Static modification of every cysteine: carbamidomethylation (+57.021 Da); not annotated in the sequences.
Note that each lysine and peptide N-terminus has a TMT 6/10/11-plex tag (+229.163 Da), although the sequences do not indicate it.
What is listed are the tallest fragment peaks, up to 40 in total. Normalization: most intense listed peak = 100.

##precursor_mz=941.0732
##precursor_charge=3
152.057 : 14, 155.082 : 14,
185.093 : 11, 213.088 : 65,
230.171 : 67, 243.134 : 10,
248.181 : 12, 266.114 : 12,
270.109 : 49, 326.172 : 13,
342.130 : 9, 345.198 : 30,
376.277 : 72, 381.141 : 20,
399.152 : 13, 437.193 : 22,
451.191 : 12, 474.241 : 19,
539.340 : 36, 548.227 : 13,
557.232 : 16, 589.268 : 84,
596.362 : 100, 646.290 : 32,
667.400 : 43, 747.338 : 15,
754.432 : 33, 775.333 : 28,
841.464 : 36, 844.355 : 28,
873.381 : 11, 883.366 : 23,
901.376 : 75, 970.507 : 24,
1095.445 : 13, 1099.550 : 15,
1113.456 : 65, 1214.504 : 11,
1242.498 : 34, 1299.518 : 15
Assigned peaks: 596.362 (y3) | 589.268 (b3) | 901.376 (b7-H3PO4) | 376.277 (y1) | 230.171 (whole tag) | 213.088 (internal PD) | 1113.456 (b9-H3PO4) | 270.109 (internal GPD) | 667.400 (y4) | 539.340 (y2) | 841.464 (y6) | 1242.498 (b10-H3PO4) | 754.432 (y5) | 646.290 (b4) | 345.198 (b1) | 844.355 (b6-H3PO4) | 775.333 (b5) | 970.507 (y7) | 474.241 (b2) | 1099.550 (y8) | 1299.518 (b11-H3PO4) | 747.338 (a5) | 155.082 (internal GP) | 399.152 (internal GPDE) | 326.172 (internal PDL) | 185.093 (internal PD-CO) | 243.134 (internal LE) | 342.130 (internal PDE)
Proposed peptides: {"DEDGES(+79.97)GPDEGPDLEESSAGYK": "99%"}
PTMs: phosphorylation on S6
Monoisotopic mass: 2820.1904 Da
Precursor error: +2.6 ppm
Explained intensity: 85%
Protein: Histone deacetylase 5 (Hdac5, Q9Z2V6)
Measured neutral mass: 2820.198 Da

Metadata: Sample source (organism): Mus musculus. Sample details: strain: C57BL/6J; material: pancreatic islets.